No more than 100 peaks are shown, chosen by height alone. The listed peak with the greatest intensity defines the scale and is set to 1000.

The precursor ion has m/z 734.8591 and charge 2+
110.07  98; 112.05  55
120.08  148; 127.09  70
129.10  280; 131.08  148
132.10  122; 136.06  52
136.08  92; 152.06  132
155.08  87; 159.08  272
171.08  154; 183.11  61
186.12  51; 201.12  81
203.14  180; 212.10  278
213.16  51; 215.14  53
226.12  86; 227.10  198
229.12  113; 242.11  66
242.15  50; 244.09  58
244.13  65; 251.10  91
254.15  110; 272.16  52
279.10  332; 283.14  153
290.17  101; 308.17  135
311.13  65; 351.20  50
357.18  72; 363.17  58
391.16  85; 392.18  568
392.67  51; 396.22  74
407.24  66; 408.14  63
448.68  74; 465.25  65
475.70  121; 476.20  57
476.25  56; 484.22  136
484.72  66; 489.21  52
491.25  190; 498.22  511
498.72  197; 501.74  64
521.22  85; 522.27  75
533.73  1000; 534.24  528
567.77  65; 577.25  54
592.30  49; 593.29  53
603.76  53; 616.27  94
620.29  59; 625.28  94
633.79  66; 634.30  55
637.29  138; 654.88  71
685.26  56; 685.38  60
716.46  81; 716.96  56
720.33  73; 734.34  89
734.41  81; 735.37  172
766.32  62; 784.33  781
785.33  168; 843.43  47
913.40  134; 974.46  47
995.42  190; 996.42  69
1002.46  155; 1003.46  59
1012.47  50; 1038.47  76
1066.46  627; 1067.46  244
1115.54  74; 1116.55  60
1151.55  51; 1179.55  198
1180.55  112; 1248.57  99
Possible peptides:
  VAHVDDM[Oxidation]PNALSAL (confidence 99%)
Monoisotopic mass: 1467.7028 Da
Share of listed intensity explained: 58%
Backbone bonds with an ion: 10 of 13
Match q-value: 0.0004
Neutral mass: 1467.704 Da
Annotated peaks:
533.73: b10^2+
784.33: b7
1066.46: b10
534.24: b10^2+ 13C
498.22: b9^2+
212.10: int. PN
159.08: int. SA
1067.46: b10 13C
1179.55: b11
498.72: b9^2+ 13C
995.42: b9
203.14: y2
785.33: b7 13C
1002.46: b10-CH4SO
283.14: int. PNA
131.08: int. SA-CO
637.29: b6
308.17: b3
132.10: y1
1180.55: b11 13C
290.17: y3
1248.57: b12-H2O
110.07: immonium H
625.28: b12-NH3^2+
201.12: int. LS
1038.47: a10
522.27: b5
1115.54: b11-CH4SO
396.22: int. PNAL
720.33: b7-CH4SO
996.42: b9 13C
407.24: b4
633.79: b12^2+
766.32: b7-H2O
183.11: int. LS-H2O
685.38: y7
1116.55: b11-CH4SO 13C
1003.46: b10-CH4SO 13C
634.30: b12^2+ 13C
272.16: y3-H2O
489.21: b9-H2O^2+
1151.55: a11
392.67: b7^2+

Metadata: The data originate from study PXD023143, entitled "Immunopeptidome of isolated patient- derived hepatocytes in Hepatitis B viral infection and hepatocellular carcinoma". The sample is from Homo sapiens. Conditions of this sample: extract: HLA-I bound peptides (immunoprecipitation). Peptides analyzed as is, no protease digest. Instrument: Orbitrap Fusion Lumos; fragmentation: HCD.